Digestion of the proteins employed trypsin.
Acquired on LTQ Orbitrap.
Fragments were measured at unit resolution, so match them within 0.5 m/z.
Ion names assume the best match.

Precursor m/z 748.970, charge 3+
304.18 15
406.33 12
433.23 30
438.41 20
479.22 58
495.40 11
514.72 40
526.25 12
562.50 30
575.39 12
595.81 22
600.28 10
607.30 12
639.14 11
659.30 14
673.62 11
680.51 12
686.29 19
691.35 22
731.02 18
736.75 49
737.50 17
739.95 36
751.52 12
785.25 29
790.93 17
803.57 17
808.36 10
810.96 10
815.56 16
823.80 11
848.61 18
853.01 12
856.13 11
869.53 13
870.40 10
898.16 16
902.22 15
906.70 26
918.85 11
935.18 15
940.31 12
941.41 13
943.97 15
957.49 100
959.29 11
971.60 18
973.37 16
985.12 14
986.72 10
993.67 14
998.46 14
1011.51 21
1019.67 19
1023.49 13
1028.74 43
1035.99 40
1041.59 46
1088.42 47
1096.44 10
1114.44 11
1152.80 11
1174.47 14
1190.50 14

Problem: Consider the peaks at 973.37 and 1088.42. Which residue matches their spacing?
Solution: The gap comes to 115.05. The residue that fits is aspartate (D), residue mass 115.03.

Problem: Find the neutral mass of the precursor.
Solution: Neutral mass = 3 × (m/z − 1.00728) = 2243.888 Da.

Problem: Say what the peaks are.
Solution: 304.18 -> y2; 433.23 -> y3; 691.35 -> y5; 973.37 -> y7; 1088.42 -> y8; 680.51 -> y11²⁺; 751.52 -> y13²⁺; 808.36 -> y14²⁺; 815.56 -> b8; 479.22 -> b10²⁺; 1028.74 -> b11; 514.72 -> b11²⁺; 971.60 -> b18²⁺; 1035.99 -> b19²⁺; 438.41 -> y7-H3PO4²⁺; 1190.50 -> y10-H3PO4; 595.81 -> y10-H3PO4²⁺; 943.97 -> y18-H3PO4²⁺; 957.49 -> y17²⁺ or b10

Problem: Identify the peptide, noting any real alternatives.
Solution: M(ox)LAANLNAAAAEDS(ph)DEEEER - almost certain, 99%

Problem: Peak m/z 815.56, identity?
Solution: Ion b8 is the peak at m/z 815.56: the first 8 residues (MLAANLNA), charge 1+.

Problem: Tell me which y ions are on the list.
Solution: y2, y3, y5, y7, y8, y11, y13 and y14.

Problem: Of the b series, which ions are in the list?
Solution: b8, b10, b11, b18 and b19.

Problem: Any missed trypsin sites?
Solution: Missed cleavages: none.